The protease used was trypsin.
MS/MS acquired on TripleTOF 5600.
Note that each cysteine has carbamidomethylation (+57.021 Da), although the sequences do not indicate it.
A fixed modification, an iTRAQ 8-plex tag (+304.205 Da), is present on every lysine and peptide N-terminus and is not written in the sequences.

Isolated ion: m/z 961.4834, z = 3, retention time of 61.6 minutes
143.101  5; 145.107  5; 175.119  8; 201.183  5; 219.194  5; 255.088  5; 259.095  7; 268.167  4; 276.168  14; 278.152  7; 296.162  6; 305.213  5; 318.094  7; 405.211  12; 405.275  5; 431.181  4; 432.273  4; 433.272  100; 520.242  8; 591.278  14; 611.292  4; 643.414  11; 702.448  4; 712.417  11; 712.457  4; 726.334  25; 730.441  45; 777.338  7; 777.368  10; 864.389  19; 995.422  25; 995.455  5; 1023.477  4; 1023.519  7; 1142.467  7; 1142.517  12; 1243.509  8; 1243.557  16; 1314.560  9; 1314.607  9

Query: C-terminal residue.
R, that is, arginine.

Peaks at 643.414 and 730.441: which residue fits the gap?
The difference is 87.027, which corresponds to serine (S), residue mass 87.032.

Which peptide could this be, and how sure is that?
* QPLSPPTLSDDLATFMSWADETR: 99%

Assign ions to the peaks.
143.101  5 ?; 145.107  5 ?; 175.119  8 y1; 201.183  5 ?; 219.194  5 ?; 255.088  5 ?; 259.095  7 ?; 268.167  4 ?; 276.168  14 y2; 278.152  7 int. PPT-H2O; 296.162  6 int. PPT; 305.213  5 cleaved tag; 318.094  7 int. SDD; 405.211  12 y3; 405.275  5 a1; 431.181  4 int. LSDD; 432.273  4 ?; 433.272  100 b1; 520.242  8 y4; 591.278  14 y5; 611.292  4 ?; 643.414  11 b3; 702.448  4 a4; 712.417  11 b4-H2O; 712.457  4 ?; 726.334  25 ?; 730.441  45 b4; 777.338  7 y6; 777.368  10 ?; 864.389  19 y7; 995.422  25 y8; 995.455  5 ?; 1023.477  4 ?; 1023.519  7 ?; 1142.467  7 ?; 1142.517  12 ?; 1243.509  8 ?; 1243.557  16 y10; 1314.560  9 y11; 1314.607  9 ?

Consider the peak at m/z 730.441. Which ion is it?
The m/z 730.441 peak is b4, meaning the first 4 residues (QPLS), charge 1+.

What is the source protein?
Pyruvate, phosphate dikinase (Ahy_B01g055796, A0A445AX60), residues 542 to 564.

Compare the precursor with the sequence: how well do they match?
Error in ppm: +6.0 (calculated m/z 961.4776).